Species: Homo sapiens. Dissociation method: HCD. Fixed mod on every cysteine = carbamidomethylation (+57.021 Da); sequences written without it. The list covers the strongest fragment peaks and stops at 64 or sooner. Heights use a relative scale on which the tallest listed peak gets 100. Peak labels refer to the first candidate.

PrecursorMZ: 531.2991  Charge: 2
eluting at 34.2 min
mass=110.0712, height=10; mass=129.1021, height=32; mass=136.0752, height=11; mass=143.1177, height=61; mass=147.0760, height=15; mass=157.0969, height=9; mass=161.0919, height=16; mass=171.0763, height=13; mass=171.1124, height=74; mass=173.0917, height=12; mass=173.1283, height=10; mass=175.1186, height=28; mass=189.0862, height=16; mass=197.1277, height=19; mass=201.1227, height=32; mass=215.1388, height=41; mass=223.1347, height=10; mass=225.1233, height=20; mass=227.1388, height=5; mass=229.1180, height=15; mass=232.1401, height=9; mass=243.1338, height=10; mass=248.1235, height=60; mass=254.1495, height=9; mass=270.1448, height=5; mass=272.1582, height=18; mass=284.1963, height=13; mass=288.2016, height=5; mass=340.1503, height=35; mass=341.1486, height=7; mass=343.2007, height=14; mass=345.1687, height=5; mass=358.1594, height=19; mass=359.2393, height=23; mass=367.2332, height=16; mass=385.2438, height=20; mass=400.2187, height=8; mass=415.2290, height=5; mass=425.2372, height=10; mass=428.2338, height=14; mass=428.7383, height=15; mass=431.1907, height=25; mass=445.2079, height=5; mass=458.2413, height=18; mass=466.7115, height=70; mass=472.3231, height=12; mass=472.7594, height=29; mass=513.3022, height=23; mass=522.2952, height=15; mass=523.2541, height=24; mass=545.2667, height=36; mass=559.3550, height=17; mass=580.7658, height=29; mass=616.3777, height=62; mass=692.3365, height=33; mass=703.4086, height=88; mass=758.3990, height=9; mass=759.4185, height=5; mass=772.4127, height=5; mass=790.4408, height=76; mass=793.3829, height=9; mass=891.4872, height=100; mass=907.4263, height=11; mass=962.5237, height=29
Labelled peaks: 143.1177: a2 | 161.0919: int(TS-CO) | 171.0763: int(TS-H2O) | 171.1124: b2 | 173.0917: int(AT) | 173.1283: int(SI-CO) | 175.1186: y1 | 189.0862: int(TS) | 201.1227: int(SI) | 254.1495: b3-H2O | 272.1582: b3 | 288.2016: y2 | 343.2007: y7-H2O^2+ | 359.2393: y3 | 385.2438: int(SIAI) | 472.3231: y4 | 472.7594: y10-H2O^2+ | 522.2952: precursor-H2O^2+ | 559.3550: y5 | 616.3777: y6 | 703.4086: y7 | 790.4408: y8 | 891.4872: y9 | 962.5237: y10
Likeliest peptide: VATSSGSIAIR (prob. 99%)
Theoretical neutral mass: 1060.5877 Da | Matched intensity: 52% | Taxon: Homo sapiens | Order taken from the database: none